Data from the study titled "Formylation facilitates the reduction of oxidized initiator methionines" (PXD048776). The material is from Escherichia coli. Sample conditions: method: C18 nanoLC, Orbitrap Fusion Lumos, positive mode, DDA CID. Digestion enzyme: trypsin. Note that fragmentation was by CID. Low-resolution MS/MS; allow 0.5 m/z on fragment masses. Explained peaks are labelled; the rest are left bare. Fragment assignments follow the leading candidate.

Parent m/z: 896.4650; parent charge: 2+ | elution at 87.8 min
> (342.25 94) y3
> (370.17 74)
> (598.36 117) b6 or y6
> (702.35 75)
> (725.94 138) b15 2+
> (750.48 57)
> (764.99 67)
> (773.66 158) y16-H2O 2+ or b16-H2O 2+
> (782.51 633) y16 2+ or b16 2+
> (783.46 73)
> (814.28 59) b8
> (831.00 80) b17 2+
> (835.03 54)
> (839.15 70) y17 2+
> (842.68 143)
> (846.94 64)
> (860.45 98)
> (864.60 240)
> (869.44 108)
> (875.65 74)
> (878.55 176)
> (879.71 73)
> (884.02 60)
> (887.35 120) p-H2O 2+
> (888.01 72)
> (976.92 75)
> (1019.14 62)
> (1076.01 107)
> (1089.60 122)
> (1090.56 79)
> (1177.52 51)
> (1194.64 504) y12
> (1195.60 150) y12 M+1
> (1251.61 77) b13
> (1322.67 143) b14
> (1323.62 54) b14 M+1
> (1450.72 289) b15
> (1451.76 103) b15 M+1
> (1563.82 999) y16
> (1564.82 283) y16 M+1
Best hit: DLANALDTSHGVGAQLPL
Certainty: 95%
Modified residues: none; Elemental formula: C77H126N22O27; Monoisotopic mass: 1790.9163 Da; Precursor mass error: -0.5 ppm; Matched intensity: 67%; Bond coverage: 8 of 17; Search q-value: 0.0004; Source protein: 2-hydroxy-3-oxopropionate reductase (garR, P0ABQ2); Taxon: Escherichia coli; Observed mass: 1790.915 Da